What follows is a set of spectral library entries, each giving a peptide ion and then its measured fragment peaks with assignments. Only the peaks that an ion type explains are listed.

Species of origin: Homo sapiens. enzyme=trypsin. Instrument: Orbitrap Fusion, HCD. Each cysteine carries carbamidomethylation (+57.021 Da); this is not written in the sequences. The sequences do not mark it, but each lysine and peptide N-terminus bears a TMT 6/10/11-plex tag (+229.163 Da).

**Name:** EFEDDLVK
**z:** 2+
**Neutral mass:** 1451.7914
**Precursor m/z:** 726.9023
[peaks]
120.08 -> I=6 imm. F
230.17 -> I=100 cleaved tag
331.22 -> I=21 a1+
359.21 -> I=37 b1+
376.27 -> I=71 y1+
475.34 -> I=16 y2+
506.28 -> I=8 b2+
588.43 -> I=31 y3+
607.33 -> I=4 a3+
635.32 -> I=11 b3+
703.45 -> I=22 y4+
717.89 -> I=5 prec-H2O++
750.35 -> I=22 b4+
818.48 -> I=8 y5+
865.38 -> I=67 b5+
947.51 -> I=7 y6+
950.47 -> I=4 a6+
978.46 -> I=24 b6+
1077.52 -> I=20 b7+
1094.58 -> I=15 y7+
Chance of being right: 99%